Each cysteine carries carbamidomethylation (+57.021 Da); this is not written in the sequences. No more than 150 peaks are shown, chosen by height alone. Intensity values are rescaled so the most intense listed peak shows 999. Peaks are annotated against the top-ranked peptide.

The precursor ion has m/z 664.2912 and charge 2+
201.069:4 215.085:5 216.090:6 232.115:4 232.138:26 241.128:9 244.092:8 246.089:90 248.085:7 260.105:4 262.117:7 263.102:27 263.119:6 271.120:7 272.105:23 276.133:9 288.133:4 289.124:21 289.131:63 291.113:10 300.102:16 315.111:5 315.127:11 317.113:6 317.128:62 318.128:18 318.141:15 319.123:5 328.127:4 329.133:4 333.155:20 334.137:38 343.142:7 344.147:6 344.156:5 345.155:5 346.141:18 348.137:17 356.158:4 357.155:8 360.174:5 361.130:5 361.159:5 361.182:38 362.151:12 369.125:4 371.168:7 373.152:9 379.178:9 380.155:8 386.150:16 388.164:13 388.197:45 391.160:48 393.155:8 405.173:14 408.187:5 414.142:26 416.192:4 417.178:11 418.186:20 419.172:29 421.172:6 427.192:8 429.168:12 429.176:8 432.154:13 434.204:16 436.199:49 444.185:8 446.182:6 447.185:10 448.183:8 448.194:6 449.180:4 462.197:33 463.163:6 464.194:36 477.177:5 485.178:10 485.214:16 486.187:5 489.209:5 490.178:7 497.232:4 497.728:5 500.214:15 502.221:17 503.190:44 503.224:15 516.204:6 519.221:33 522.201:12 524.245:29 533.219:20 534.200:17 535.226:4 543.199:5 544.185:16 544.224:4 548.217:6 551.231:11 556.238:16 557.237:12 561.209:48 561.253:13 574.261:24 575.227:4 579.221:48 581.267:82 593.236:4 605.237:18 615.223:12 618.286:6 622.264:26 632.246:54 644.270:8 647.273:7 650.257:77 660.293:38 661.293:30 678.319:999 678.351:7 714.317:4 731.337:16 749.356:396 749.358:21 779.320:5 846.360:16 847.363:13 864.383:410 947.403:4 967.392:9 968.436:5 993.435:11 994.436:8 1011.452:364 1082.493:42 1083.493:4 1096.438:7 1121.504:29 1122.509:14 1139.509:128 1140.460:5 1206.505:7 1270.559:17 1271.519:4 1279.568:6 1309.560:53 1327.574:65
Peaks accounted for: 232.138: y2 +GR; 361.182: y3 +E; 524.245: y4 +Y; 581.267: y5 +G; 678.319: y6 +P; 749.358: y7 +A; 864.383: y8 +D; 1011.452: y9 +F; 1082.493: y10 +A; 1139.509: y11 +G; 1270.559: y12 +M; 246.089: b3 +GMG; 317.128: b4 +A; 464.194: b5 +F; 579.221: b6 +D; 650.257: b7 +A; 967.392: b10 +PGY; 1096.438: b11 +E; 344.156: y3-NH3; 993.435: y9-H2O; 1121.504: y11-H2O; 561.253: y11-H2O^2+; 446.182: b5-H2O; 561.209: b6-H2O; 632.246: b7-H2O; 289.131: a4; 436.199: a5; 551.231: a6; 622.264: a7; 1327.574: precursor; 260.105: int. MGA; 263.102: int. FD; 276.133: int. GAF; 334.137: int. AFD; 391.160: int. GAFD; 447.185: int. PGYE; 318.128: b4 13C; 994.436: y9-H2O 13C; 1083.493: y10 13C; 1122.509: y11-H2O 13C
Top hit: GMGAFDAPGYEGR [firm]
Modified residues: none; Elemental formula: C57H82N16O19S; Theoretical neutral mass: 1326.5663 Da; Precursor error: +1.2 ppm; Intensity explained: 65%; Cleavages seen: 11 of 12; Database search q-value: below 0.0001; Species: Caulobacter vibrioides; Observed mass: 1326.568 Da; Order not fixed by the main ion series: G12-R13

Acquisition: The sample analysed here came from Caulobacter vibrioides NA1000. Sample details: strain: NA1000; material: whole cells. Proteolytic enzyme: trypsin. Instrument | timsTOF Pro.